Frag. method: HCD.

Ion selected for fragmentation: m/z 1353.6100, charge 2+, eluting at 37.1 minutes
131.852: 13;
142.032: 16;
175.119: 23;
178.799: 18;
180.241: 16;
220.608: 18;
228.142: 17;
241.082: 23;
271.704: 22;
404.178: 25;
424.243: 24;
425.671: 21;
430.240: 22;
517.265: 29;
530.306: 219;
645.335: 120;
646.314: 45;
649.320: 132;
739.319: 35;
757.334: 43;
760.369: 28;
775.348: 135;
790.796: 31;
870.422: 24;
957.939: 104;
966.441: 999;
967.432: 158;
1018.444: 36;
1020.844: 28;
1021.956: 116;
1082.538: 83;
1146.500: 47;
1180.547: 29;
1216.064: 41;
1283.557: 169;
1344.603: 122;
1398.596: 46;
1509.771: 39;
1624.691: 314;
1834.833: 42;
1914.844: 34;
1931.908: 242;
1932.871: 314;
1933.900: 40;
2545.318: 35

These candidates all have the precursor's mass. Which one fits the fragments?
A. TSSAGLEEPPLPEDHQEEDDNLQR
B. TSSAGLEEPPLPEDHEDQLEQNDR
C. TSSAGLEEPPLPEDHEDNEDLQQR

A, namely TSSAGLEEPPLPEDHQEEDDNLQR. In terms of matched b and y ions, the counts are 19 for A, 16 for B and 15 for C.

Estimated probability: 99%
Matched peaks:
- 966.441: y_16++
- 1624.691: y_13+
- 1931.908: y_16+
- 530.306: y_4+
- 1283.557: y_10+
- 775.348: b_8+
- 649.320: internal-PPLPED
- 1344.603: prec-H2O++
- 645.335: y_5+
- 1021.956: y_17-H2O++
- 957.939: y_16-NH3++
- 1082.538: b_11+
- 1146.500: y_9+
- 1398.596: y_11+
- 646.314: b_7+
- 757.334: b_8-H2O+
- 1834.833: y_15+
- 1216.064: y_21++
- 1018.444: y_8+
- 1914.844: y_16-NH3+
- 1180.547: y_20++
- 517.265: b_6+
- 760.369: y_6+
- 404.178: b_5+
- 175.119: y_1+